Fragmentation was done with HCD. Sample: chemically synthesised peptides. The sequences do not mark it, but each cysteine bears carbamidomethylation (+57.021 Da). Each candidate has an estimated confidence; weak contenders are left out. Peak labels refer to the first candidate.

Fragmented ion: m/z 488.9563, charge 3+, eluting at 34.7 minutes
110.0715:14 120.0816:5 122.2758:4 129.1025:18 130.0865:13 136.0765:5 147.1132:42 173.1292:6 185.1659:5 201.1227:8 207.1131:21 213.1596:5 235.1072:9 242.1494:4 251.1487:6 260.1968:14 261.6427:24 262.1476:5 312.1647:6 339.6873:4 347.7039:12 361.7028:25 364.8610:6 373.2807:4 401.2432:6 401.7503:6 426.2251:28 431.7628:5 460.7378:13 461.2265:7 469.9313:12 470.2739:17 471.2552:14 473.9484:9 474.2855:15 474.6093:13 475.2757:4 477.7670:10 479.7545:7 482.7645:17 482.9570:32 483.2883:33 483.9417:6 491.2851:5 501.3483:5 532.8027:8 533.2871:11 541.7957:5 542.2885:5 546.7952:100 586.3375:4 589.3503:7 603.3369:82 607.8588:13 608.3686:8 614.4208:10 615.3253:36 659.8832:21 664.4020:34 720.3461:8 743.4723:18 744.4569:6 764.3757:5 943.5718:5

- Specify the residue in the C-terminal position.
  K (lysine).

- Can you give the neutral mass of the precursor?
  Multiplying (m/z − 1.00728) by 3 gives a neutral mass of 1463.847 Da.

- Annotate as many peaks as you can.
    110.0715 immonium H
  129.1025 y1-H2O
  130.0865 y1-NH3
  147.1132 y1
  173.1292 TV-CO internal
  201.1227 TV internal
  242.1494 LQ internal
  251.1487 b2
  260.1968 y2
  261.6427 b4 2+
  312.1647 b5 2+
  361.7028 b6 2+
  373.2807 y3
  426.2251 b7 2+
  482.7645 b8 2+
  482.9570 p-H2O 3+
  483.2883 p-NH3 3+
  501.3483 y4
  546.7952 b9 2+
  603.3369 b10 2+
  607.8588 y10 2+
  614.4208 y5
  659.8832 b11 2+
  664.4020 y11 2+
  743.4723 y6
  943.5718 y8

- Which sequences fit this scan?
  HLRDTVELQLLK
Certainty: very high, 99%

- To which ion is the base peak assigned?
  Assignment for m/z 546.7952: b9 2+, i.e. the first 9 residues (HLRDTVELQ), charge 2+.

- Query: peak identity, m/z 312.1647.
  You are looking at b5 2+ at m/z 312.1647, which corresponds to the first 5 residues (HLRDT), charge 2+.

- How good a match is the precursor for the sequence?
  The calculated m/z comes out at 488.9559, for an error of +0.7 ppm.

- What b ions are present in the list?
  b2, b4, b5, b6, b7, b8, b9, b10 and b11.